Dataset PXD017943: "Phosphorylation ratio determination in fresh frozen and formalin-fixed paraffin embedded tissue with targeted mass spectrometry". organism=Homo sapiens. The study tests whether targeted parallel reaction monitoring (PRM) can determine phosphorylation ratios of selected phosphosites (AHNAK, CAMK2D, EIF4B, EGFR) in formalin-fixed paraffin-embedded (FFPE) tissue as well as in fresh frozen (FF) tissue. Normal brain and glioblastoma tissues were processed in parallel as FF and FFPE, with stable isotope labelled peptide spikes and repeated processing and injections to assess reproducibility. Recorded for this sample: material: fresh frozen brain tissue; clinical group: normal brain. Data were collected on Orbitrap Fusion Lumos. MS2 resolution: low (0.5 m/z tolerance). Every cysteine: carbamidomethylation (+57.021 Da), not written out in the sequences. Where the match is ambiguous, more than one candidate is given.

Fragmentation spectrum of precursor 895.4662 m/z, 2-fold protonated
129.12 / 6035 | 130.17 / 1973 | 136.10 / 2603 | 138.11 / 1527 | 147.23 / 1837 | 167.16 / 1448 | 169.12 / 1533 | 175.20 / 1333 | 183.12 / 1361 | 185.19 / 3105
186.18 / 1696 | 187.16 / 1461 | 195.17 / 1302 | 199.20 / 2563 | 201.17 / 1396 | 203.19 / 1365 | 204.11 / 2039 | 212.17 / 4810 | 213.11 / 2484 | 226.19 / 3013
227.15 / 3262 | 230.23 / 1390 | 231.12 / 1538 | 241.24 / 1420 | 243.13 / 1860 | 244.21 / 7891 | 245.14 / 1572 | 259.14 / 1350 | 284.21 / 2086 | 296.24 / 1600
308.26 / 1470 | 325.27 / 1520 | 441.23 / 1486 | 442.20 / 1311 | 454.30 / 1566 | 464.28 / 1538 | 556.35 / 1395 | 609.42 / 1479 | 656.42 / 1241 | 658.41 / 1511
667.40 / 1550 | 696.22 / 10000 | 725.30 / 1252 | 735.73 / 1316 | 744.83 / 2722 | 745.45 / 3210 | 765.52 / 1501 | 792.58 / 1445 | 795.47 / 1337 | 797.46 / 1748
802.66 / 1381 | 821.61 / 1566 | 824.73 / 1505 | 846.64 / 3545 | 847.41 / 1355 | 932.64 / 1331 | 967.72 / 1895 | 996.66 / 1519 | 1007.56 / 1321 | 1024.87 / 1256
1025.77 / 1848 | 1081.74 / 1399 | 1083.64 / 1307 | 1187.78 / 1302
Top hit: no reliable match